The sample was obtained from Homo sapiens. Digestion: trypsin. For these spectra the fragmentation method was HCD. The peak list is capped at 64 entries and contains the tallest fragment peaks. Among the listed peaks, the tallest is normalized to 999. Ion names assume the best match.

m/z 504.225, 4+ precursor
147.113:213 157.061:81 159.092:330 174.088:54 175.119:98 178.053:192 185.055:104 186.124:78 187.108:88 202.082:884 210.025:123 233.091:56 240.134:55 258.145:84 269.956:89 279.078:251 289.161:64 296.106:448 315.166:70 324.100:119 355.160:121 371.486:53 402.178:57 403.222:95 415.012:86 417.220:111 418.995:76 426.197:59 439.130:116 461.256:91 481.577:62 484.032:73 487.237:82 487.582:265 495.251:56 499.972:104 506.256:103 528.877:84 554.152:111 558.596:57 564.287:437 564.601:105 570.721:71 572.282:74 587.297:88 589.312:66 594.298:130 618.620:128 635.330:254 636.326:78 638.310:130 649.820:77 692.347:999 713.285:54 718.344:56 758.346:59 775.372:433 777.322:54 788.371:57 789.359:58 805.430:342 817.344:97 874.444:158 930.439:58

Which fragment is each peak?
147.113 y1, 461.256 y3, 589.312 y4, 718.344 y5, 775.372 y6, 874.444 y7, 506.256 y8^2+, 638.310 y10^2+, 487.582 y12^3+, 788.371 y13^2+, 618.620 y15^3+, 324.100 b2, 439.130 b3, 554.152 b4, 570.721 b9^2+, 713.285 b12^2+, 777.322 b13^2+, 258.145 y2-NH3, 572.282 y4-NH3, 758.346 y6-NH3, 296.106 a2, 499.972 precursor-NH3^4+, 402.178 internal TYH, 159.092 immonium W

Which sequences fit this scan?
C[Carbamidomethyl]YDDGKTYHVGEQWQK
Estimated confidence: near certain, 99%

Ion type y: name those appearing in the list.
y1, y3, y4, y5, y6, y7, y8, y10, y12, y13 and y15.

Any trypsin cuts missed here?
n = 1; after K6.